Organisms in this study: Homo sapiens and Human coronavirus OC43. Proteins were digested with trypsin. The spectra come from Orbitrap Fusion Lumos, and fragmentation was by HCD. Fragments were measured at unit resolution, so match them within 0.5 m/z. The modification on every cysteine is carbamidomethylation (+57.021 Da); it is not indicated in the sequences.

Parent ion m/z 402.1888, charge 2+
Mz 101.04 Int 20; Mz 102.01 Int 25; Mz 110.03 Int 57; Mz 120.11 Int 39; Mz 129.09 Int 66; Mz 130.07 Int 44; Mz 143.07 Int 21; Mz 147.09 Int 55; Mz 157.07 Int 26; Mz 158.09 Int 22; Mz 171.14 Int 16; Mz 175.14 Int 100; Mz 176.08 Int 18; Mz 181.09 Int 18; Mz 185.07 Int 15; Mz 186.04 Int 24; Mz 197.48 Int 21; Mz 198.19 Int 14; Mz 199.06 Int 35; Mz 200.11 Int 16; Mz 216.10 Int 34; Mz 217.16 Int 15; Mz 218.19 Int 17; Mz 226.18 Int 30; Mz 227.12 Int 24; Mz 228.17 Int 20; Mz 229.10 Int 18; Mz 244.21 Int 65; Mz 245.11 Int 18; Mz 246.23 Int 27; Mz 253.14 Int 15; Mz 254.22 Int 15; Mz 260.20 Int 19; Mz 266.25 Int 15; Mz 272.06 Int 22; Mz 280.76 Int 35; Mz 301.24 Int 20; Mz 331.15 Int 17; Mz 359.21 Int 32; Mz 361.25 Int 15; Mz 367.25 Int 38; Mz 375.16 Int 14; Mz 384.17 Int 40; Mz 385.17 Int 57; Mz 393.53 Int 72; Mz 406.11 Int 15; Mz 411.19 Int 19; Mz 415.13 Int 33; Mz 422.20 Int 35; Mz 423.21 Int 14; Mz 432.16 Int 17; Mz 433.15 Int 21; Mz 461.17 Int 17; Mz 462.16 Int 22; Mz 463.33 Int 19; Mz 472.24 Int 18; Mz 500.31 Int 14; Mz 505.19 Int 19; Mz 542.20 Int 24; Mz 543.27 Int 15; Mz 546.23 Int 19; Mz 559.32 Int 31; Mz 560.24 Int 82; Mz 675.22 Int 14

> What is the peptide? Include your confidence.
#1 QDANMPK (prob. 99%)

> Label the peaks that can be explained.
a1 101.04
y1-H2O 129.09
y1 147.09
a2 216.10
y2-H2O or b2-H2O 226.18
y2 244.21
y5++ 280.76
y3 375.16
p-H2O++ 393.53
b4-H2O 411.19
y4-NH3 472.24
b5-H2O 542.20
y5 or b5 560.24
y6 675.22